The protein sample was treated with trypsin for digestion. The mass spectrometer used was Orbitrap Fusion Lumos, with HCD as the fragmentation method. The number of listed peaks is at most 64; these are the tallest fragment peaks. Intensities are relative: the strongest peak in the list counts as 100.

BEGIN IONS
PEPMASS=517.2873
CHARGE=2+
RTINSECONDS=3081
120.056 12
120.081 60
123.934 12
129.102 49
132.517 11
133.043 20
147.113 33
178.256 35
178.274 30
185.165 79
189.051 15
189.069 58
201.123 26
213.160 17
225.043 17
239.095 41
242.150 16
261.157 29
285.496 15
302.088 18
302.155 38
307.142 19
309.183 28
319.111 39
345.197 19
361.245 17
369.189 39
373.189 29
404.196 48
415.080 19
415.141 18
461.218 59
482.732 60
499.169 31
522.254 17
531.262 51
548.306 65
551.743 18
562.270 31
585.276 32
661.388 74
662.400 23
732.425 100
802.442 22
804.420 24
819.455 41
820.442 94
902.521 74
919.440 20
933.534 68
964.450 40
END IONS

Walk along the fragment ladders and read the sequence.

The precursor ion (m/z 517.2873, charge 2+) has a neutral mass of 1032.560 Da.

From the C-terminus, the y series, with water plus one proton (19.018) as its origin:
y1 147.113: +128.095 = K
y2 261.157: +114.044 = N
y(n) 548.306: +287.149 = a gap that could be M + R
y(n) 661.388: +113.082 = L/I
y(n) 732.425: +71.037 = A
y(n) 902.521: +170.096 = a gap that could be A + V, or G + L/I
Step from the last y ion to MH+: 131.05 = M

b ions read from the N-terminal end; the starting point is a proton (1.007):
b2 189.069: +188.062 = a gap that could be G + M, or S + T
b3 302.155: +113.086 = L/I
b4 373.189: +71.034 = A

Given the precursor mass, the b ion at 189.069 and the y ion at 902.521 break bonds that are 57.02 apart: G

So far the sequence reads MGLAL[287.149]NK, with masses in place of the unread parts. L = Leu or Ile.

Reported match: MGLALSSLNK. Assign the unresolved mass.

SSL weighs 287.148, for the gap of 287.149.
Whole peptide: calculated 1032.564 Da, measured 1032.560.

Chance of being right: 0.99
Labelled peaks: 129.102 -> y1-H2O, 147.113 -> y1, 189.069 -> b2, 242.150 -> internal GLA, 261.157 -> y2, 302.155 -> b3, 345.197 -> a4, 373.189 -> b4, 548.306 -> y5, 661.388 -> y6, 732.425 -> y7, 902.521 -> y9